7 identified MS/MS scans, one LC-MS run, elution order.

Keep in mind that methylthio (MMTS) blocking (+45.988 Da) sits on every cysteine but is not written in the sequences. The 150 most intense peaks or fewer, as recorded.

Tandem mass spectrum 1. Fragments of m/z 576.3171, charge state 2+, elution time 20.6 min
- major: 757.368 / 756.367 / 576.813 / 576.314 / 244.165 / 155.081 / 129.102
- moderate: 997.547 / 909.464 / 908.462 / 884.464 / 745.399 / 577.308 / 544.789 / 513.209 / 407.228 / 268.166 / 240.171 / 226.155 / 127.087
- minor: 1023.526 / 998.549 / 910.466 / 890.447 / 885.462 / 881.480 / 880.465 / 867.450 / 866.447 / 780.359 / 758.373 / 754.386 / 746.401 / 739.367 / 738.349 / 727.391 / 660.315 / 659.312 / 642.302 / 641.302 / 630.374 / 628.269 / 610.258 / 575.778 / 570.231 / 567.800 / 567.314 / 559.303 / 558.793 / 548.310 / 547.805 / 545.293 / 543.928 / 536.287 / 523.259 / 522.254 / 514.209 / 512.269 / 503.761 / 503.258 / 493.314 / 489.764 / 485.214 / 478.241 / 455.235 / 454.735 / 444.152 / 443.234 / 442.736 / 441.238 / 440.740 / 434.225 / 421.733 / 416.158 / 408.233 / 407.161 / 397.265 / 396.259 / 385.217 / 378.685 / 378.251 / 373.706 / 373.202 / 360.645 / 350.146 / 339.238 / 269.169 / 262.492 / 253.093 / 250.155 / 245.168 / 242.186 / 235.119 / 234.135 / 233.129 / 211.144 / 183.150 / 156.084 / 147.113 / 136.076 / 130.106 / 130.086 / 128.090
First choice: GPLKPHDYPK
Match confidence: 0.99
Alternatives: -
Elemental formula: C54H82N14O14 | Intensity explained: 92% | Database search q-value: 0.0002
What each peak is: prec++ 576.314, y6 756.367, prec++ 13C 576.813, y1-H2O 129.102, b2 155.081, y2 244.165, y6 13C 757.368, b8 908.462, a2 127.087, y3 407.228, y7 884.464, b3 268.166, PHDY internal 513.209, b7 745.399, b8 13C 909.464, y2-H2O 226.155, y8 997.547, a3 240.171, b4 396.259, y1 147.113, y7 13C 885.462, y4 522.254, PHD internal 350.146, b7++ 373.202, prec-NH3++ 567.800, y8 13C 998.549, prec-H2O++ 567.314, y7++ 442.736, y6-H2O 738.349, b7 13C 746.401, y5 659.312, PHDY internal 13C 514.209, y9++ 547.805, b9++ 503.258, b8++ 454.735, y5-H2O 641.302, PLK internal 339.238, LK internal 242.186, y6 13C2 758.373, y2 13C 245.168, b3-H2O 250.155, y3 13C 408.233, PH internal 235.119, y7++ 13C 443.234, b2 13C 156.084, a8 880.465, b8++ 13C 455.235, b8-H2O 890.447, y1-H2O 13C 130.106, b9++ 13C 503.761, PL internal 211.144, b4 13C 397.265, b6 630.374, y5 13C 660.315, y9++ 13C 548.310, b3 13C 269.169, b8 13C2 910.466, b4-H2O 378.251, y7-H2O 866.447, a2 13C 128.090, b7++ 13C 373.706, HDY internal 416.158, b7-H2O 727.391, y1-NH3 130.086, immonium Y 136.076, PL-CO internal 183.150, KPHD internal 478.241, y5-H2O 13C 642.302, PHDYP internal 610.258, HD internal 253.093, y7-H2O 13C 867.450, y7-NH3++ 434.225, y4 13C 523.259, y6++ 378.685, b5 493.314

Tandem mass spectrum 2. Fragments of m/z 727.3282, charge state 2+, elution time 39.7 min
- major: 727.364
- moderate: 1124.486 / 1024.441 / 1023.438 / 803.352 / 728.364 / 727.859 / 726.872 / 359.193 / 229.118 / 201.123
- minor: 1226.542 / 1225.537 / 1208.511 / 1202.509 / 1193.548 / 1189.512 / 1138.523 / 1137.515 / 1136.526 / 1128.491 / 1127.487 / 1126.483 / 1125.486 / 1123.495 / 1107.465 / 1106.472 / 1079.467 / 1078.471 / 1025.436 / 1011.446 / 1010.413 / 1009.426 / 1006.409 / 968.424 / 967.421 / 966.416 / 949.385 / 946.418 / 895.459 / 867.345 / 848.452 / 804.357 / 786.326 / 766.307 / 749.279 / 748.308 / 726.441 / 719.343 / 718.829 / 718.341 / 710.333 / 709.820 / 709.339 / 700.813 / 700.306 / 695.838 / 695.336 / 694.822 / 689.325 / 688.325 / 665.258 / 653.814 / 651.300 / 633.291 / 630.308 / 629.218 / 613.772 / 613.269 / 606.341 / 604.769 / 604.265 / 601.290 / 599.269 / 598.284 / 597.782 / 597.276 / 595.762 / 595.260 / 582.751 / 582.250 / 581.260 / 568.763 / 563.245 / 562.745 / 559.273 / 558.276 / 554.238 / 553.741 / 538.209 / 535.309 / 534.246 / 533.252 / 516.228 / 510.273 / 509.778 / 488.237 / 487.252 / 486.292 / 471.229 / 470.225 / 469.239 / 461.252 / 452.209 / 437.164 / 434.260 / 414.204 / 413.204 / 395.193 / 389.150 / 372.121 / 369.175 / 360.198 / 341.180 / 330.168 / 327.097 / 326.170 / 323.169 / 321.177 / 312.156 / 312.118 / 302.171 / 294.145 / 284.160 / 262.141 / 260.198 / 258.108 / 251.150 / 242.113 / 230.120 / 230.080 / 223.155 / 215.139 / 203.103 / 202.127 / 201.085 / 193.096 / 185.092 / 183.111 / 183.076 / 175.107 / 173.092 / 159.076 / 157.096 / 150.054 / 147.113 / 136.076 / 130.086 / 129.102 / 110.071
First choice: DLTTGYDSNQPDK
Match confidence: 0.99
Alternatives: -
Elemental formula: C60H92N16O26 | Intensity explained: 47% | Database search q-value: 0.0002
What each peak is: a2 201.123, y9 1023.438, y10 1124.486, b2 229.118, y3 359.193, y7 803.352, y9 13C 1024.441, y11 1225.537, y8 966.416, y10 13C 1125.486, y6 688.325, b3-H2O 312.156, y11 13C 1226.542, b4-H2O 413.204, b3 330.168, TT-H2O internal 185.092, y1 147.113, TT internal 203.103, y8 13C 967.421, TT-CO internal 175.107, immonium Y 136.076, b5-H2O 470.225, y1-H2O 129.102, y7 13C 804.357, y10 13C2 1126.483, y2 262.141, y1-NH3 130.086, a2 13C 202.127, y3 13C 360.198, y5 601.290, y9-NH3 1006.409, y11-H2O++ 604.265, y4 487.252, y11++ 613.269, y6 13C 689.325, y10-NH3 1107.465, y10-H2O++ 553.741, y11-H2O++ 13C 604.769, y10++ 13C 563.245, b2 13C 230.120, y10++ 562.745, TGYD internal 437.164, y3-H2O 341.180, b5-H2O 13C 471.229, b9-H2O 949.385, y4-H2O 469.239, LT internal 215.139, b4-H2O 13C 414.204, TG internal 159.076, y10-H2O++ 13C 554.238, b6-H2O 633.291, y10-H2O 1106.472, b7-H2O 748.308, a3 302.171, y7-NH3 786.326, b5 488.237, y11-NH3 1208.511, y11++ 13C 613.772, y8 13C2 968.424, b6 651.300, y10 13C3 1127.487

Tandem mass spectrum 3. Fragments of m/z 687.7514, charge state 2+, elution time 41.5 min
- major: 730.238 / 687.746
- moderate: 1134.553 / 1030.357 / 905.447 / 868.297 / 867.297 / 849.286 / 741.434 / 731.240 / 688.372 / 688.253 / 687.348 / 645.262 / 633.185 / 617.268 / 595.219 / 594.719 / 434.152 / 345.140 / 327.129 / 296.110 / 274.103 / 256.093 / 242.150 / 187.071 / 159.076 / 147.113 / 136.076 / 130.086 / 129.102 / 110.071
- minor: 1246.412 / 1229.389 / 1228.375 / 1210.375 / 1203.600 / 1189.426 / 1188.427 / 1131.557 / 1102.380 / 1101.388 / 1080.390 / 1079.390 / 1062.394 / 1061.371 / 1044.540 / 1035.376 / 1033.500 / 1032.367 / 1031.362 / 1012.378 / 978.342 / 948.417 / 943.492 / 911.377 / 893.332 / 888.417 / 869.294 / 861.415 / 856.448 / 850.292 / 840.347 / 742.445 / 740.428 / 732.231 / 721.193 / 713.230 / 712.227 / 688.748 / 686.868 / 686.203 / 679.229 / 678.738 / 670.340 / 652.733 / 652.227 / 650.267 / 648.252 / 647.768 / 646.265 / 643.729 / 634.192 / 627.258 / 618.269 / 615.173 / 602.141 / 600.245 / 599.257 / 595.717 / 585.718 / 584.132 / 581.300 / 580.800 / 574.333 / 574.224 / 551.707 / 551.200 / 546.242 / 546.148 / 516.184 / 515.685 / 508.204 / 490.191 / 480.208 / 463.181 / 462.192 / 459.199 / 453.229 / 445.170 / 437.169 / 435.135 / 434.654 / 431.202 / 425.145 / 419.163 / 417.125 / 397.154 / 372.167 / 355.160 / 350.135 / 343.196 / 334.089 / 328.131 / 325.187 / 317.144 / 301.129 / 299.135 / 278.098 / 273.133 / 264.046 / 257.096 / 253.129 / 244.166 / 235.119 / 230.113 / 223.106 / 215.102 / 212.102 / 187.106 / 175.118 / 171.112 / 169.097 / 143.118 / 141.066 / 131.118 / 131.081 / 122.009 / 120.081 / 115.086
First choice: ADSAYHPSCTCK
Match confidence: 0.99
Alternatives: -
Elemental formula: C54H83N15O19S4 | Intensity explained: 74% | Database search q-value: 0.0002
What each peak is: y6 730.238, prec++ 687.746, immonium H 110.071, y7 867.297, prec++ 13C 688.253, y6 13C 731.240, b6 645.262, y10++ 594.719, b4-H2O 327.129, a6 617.268, y1 147.113, y8 1030.357, y1-H2O 129.102, b3 274.103, b2 187.071, y7-H2O 849.286, b3-H2O 256.093, y2 296.110, y10++ 13C 595.219, b4 345.140, y1-NH3 130.086, immonium Y 136.076, y7 13C 868.297, a2 159.076, y5 633.185, y7++ 434.152, y11++ 652.227, YH internal 301.129, y8 13C 1031.362, b6 13C 646.265, b10 1079.390, y10 1188.427, y9 1101.388, y8++ 515.685, SAYH internal 459.199, a5 480.208, b5 508.204, y6-H2O 712.227, a6 13C 618.269, y3 397.154, prec-H2O++ 678.738, y4 546.148, y9++ 551.200, b9 978.342, y7-H2O 13C 850.292, y11++ 13C 652.733, b10-H2O 1061.371, HP internal 235.119, y10 13C 1189.426, PSCT internal 435.135, y7++ 13C 434.654, y10++ 13C2 595.717, y9++ 13C 551.707, y7 13C2 869.294, a4 317.144, DSAY internal 437.169, AYH internal 372.167, y8++ 13C 516.184, y5 13C 634.192, b10 13C 1080.390, YH-CO internal 273.133, y10-H2O++ 585.718, y8 13C2 1032.367, y7-H2O++ 425.145, y2-H2O 278.098, b5-H2O 490.191, b11-H2O 1210.375, y6-H2O 13C 713.230, b3-H2O 13C 257.096, y5-H2O 615.173, PSCTC internal 584.132, b4-H2O 13C 328.131, PSC internal 334.089

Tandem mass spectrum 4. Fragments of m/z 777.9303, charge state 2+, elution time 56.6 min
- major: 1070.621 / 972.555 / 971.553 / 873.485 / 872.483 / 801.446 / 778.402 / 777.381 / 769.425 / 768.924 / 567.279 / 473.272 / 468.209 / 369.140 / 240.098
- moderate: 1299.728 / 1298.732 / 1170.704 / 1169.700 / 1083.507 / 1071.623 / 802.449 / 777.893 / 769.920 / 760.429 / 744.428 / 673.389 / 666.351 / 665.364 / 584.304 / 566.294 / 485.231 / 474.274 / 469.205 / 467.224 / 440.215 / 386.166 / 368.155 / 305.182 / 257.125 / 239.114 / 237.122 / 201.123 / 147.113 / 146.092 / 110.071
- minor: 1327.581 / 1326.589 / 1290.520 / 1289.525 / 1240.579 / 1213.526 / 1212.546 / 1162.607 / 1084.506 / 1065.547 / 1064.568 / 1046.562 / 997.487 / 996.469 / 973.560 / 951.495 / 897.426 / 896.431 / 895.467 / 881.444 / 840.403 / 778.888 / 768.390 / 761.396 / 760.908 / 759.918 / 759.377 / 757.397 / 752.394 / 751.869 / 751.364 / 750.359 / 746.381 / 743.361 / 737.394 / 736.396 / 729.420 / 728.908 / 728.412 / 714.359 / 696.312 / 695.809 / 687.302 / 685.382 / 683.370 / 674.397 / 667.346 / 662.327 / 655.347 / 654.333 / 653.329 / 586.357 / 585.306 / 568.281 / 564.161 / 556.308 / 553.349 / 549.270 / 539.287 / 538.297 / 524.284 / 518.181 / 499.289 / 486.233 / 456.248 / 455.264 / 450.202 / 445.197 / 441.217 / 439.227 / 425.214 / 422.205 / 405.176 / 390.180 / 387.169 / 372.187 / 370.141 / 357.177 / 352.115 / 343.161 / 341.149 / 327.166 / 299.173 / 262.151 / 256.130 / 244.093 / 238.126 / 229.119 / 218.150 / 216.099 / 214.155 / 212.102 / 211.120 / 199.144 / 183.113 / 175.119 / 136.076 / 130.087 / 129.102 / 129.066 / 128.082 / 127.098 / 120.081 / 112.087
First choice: QQEVVVAGASLPASAK
Match confidence: 0.99
Alternatives: -
Elemental formula: C67H115N19O23 | Intensity explained: 68% | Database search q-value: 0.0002
What each peak is: y10 872.483, y11 971.553, prec-H2O++ 768.924, y5 473.272, y9 801.446, prec-H2O++ 13C 769.425, y12 1070.621, b4-NH3 468.209, b3-NH3 369.140, y11 13C 972.555, b5-NH3 567.279, b2-NH3 240.098, y10 13C 873.485, y14 1298.732, y12 13C 1071.623, b2 257.125, b4-H2O 467.224, b3 386.166, y9 13C 802.449, y7 673.389, b5-H2O 566.294, b4 485.231, y2-NH3 201.123, b3-H2O 368.155, y14 13C 1299.728, y5 13C 474.274, b5 584.304, prec-H2O++ 13C2 769.920, b2-H2O 239.114, b6-NH3 666.351, y8 744.428, y1 147.113, y3 305.182, b6-H2O 665.364, b3-NH3 13C 370.141, y6 586.357, AG internal 129.066, b5-NH3 13C 568.281, b7-H2O 736.396, EV internal 229.119, b10-H2O 951.495, b11-H2O 1064.568, y5-H2O 455.264, b6 683.370, b7-H2O 13C 737.394, y1-H2O 129.102, y2 218.150, VV internal 199.144, PAS internal 256.130, y5-NH3 456.248, QEV internal 357.177, y7 13C 674.397, b5 13C 585.306, b4 13C 486.233, PASA internal 327.166, VAGA internal 299.173, y1-NH3 130.087, y11 13C2 973.560, b3 13C 387.169, b12-NH3 1162.607, a5 556.308, GAS internal 216.099

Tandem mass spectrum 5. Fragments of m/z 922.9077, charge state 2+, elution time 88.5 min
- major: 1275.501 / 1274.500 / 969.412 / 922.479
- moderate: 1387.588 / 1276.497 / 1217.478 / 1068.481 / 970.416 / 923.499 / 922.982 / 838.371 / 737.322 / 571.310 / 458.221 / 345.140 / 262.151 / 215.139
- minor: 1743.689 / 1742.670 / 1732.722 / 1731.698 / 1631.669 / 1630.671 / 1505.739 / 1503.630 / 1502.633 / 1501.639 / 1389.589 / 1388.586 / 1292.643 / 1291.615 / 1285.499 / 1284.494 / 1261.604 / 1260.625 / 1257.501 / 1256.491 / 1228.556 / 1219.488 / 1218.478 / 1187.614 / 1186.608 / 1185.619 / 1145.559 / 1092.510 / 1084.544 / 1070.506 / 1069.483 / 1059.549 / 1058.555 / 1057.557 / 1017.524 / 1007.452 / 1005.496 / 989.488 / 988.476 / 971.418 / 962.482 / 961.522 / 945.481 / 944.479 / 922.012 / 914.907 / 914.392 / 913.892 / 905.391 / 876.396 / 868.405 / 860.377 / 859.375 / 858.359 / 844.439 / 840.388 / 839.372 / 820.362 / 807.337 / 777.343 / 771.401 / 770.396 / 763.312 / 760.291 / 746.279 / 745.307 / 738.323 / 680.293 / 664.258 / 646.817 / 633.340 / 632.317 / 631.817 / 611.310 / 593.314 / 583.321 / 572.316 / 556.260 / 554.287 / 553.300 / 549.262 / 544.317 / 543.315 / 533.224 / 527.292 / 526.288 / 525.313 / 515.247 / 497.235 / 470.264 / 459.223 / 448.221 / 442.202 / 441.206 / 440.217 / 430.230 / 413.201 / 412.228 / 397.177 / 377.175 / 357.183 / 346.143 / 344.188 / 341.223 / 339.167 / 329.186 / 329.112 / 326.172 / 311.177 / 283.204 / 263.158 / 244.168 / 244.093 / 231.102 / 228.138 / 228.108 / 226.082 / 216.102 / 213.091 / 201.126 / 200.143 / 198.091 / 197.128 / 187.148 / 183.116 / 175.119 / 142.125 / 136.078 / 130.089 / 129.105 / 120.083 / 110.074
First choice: ITENIGCVMTGMTADSR
Match confidence: 0.99
Alternatives: -
Elemental formula: C72H125N21O27S4 | Intensity explained: 70% | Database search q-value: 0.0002
What each peak is: y12 1274.500, y12 13C 1275.501, y9 969.412, b4 458.221, y8 838.371, y2 262.151, y11 1217.478, y7 737.322, y10 1068.481, y13 1387.588, y12 13C2 1276.497, y9 13C 970.416, TEN internal 345.140, b5 571.310, b2 215.139, y11 13C 1218.478, y13 13C 1388.586, y10 13C 1069.483, a4 430.230, a5 543.315, EN internal 244.093, y14 1501.639, b3-H2O 326.172, y5 549.262, y8 13C 839.372, b2-H2O 197.128, a2 187.148, b4 13C 459.223, y14 13C 1502.633, y1 175.119, y15 1630.671, prec-NH3++ 914.392, y7 13C 738.323, b8-NH3 859.375, b5-NH3 554.287, EN-H2O internal 226.082, y3 377.175, b7-NH3 760.291, y6 680.293, b4-H2O 440.217, b5-H2O 553.300, y9 13C2 971.418, b3 344.188, y4 448.221, y15 13C 1631.669, b4-NH3 441.206, b6-NH3 611.310, y12-H2O 1256.491, y11 13C2 1219.488, b5 13C 572.316, y13 13C2 1389.589, y12-H2O 13C 1257.501, a5 13C 544.317, b8 876.396, TEN internal 13C 346.143, y16 1731.698, prec-H2O++ 913.892, y14 13C2 1503.630, b8-NH3 13C 860.377, y2 13C 263.158, y15-NH3++ 807.337, b9 1007.452, y8-H2O 820.362

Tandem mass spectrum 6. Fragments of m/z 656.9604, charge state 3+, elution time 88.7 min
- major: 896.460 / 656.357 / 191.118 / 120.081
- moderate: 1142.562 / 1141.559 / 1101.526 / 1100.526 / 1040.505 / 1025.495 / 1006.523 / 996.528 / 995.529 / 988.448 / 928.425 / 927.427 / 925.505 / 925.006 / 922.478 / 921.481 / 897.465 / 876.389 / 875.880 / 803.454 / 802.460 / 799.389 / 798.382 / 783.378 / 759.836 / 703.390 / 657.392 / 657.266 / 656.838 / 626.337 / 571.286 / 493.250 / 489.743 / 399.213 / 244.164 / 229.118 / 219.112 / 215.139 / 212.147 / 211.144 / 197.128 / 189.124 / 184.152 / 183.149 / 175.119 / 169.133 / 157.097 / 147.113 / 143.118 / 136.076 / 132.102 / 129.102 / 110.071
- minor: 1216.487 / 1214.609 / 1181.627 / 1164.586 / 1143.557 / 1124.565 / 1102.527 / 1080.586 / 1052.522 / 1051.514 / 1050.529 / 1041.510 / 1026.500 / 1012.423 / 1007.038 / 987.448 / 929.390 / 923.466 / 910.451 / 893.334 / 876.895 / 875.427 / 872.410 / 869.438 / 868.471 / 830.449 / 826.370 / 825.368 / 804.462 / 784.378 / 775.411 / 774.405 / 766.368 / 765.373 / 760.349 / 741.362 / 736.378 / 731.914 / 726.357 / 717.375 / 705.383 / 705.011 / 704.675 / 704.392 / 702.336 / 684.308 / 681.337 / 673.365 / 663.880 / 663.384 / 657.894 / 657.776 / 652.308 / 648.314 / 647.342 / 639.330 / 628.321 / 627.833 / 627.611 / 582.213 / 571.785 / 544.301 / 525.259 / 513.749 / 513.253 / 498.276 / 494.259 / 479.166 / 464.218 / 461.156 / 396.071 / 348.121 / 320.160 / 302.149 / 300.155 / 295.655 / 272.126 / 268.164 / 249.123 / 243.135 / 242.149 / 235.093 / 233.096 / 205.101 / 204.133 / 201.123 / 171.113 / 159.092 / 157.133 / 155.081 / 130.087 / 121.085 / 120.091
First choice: AFTMDCITLEGDQVSHR
Match confidence: 0.99
Alternatives: -
Elemental formula: C81H129N23O28S3 | Intensity explained: 30% | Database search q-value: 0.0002
What each peak is: immonium F 120.081, a2 191.118, y10 1141.559, y8 927.427, y7 798.382, b2 219.112, immonium H 110.071, y9 1040.505, y1 175.119, y3 399.213, y10 13C 1142.562, y15++ 13C 876.389, y8 13C 928.425, y7 13C 799.389, y13++ 759.836, y15++ 875.880, y5 626.337, y10++ 571.286, LEG internal 300.155, y10++ 13C 571.785, b3 320.160, y9 13C 1041.510, TMD internal 348.121, y4 498.276, y15++ 13C2 876.895, MDC internal 396.071, y8++ 464.218, y6 741.362, b3-H2O 302.149, immonium F 13C 121.085, y10 13C2 1143.557, DCIT internal 479.166

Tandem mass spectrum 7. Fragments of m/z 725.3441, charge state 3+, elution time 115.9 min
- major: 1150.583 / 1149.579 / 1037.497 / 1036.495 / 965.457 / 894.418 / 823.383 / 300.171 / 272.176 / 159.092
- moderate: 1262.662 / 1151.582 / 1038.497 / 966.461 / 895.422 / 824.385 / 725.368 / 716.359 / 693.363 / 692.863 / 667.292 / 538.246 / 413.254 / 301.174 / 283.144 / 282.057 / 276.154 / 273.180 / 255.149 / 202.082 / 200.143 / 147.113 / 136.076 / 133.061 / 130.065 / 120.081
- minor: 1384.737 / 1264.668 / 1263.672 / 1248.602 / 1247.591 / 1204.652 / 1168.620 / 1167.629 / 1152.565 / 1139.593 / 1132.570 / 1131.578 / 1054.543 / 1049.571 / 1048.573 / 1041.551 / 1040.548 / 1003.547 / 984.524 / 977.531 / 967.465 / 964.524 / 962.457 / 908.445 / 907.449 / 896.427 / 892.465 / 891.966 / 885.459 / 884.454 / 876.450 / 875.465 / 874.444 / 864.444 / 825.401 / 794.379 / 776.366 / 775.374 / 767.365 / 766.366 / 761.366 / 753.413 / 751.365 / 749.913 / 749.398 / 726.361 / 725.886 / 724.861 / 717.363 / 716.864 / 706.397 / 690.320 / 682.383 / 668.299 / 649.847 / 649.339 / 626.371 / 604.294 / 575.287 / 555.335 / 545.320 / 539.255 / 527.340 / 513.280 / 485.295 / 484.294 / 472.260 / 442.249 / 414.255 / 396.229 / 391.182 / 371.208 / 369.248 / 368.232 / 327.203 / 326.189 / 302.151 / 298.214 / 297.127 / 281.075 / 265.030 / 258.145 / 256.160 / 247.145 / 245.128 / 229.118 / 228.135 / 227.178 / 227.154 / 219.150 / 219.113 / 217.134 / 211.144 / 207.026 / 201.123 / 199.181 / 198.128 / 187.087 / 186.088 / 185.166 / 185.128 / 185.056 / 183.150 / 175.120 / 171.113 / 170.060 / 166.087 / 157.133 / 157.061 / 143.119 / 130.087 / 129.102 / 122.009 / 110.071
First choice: CGGQGDLLSGSLGVMAHWALR
Match confidence: 0.90
Alternatives: -
Elemental formula: C92H148N28O27S3 | Intensity explained: 9% | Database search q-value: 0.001
What each peak is: immonium W 159.092, y13++ 692.863, y13++ 13C 693.363, y7 884.454, y17++ 13C 892.465, immonium H 110.071, y14++ 749.398, y9 1040.548, y17++ 891.966, y1 175.120, y9 13C 1041.551, y12++ 649.339, y6 753.413, y4 545.320, y13 1384.737, y7 13C 885.459, y5 682.383, y12++ 13C 649.847, b2 207.026, a1 122.009, y19++ 984.524
Likely interfering peptide: WLLAAAGVEFDEK (2+, m/z 724.88): y1 147.113, y2 276.154, b2 300.171, y3 391.182, b3 413.254, b4 484.294, y4 538.246, y5 667.292, y6 766.366, y7 823.383, y8 894.418, y9 965.457, y10 1036.495, y11 1149.579, y12 1262.662

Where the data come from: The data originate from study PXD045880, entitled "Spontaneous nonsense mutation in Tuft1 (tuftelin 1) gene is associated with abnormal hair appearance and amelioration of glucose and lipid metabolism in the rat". The sample derives from Rattus norvegicus. Digestion of the proteins employed trypsin. Spectra were acquired by HCD fragmentation; the instrument was Orbitrap Exploris 480.